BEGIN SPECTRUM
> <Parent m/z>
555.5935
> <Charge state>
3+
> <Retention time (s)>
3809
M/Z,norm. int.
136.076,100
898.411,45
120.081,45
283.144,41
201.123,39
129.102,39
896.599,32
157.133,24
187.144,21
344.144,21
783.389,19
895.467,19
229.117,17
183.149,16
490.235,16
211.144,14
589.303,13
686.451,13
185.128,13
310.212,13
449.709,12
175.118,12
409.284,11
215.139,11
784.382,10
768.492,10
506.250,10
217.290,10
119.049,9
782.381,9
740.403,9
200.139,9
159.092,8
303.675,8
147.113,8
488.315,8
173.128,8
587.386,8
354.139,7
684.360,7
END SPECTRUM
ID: YFDLDIN(+0.98)GHVNNSR [0.90]
Mods: deamidation on N7
Formula: C72H105N21O25
Precursor error: -0.2 ppm
Bonds covered: 6 of 13
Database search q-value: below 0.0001
Protein match: Acyl-[acyl-carrier-protein] thioesterase (IGS65_001560, A0AAX1K3G6)
Position in protein: 161-174
Precursor neutral mass: 1663.759 Da
Peak assignments: imm F at 120.081; imm Y at 136.076; y1 at 175.118; int DL-CO at 201.123; int DL at 229.117; a2 at 283.144; int DLD at 344.144; y8 2+ at 449.709; y4 at 490.235; y9 2+ at 506.250; y5 at 589.303; y7 at 783.389; y8 at 898.411

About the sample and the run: The sample was obtained from Streptococcus mutans serotype C. Bligh and Dyer protein extraction, trypsin/Lys-C digestion, nanoLC on C18 with a 260 min gradient, Q Exactive HF Orbitrap, label-free, data-dependent acquisition. The protease here was trypsin. The spectra were recorded on Q Exactive HF.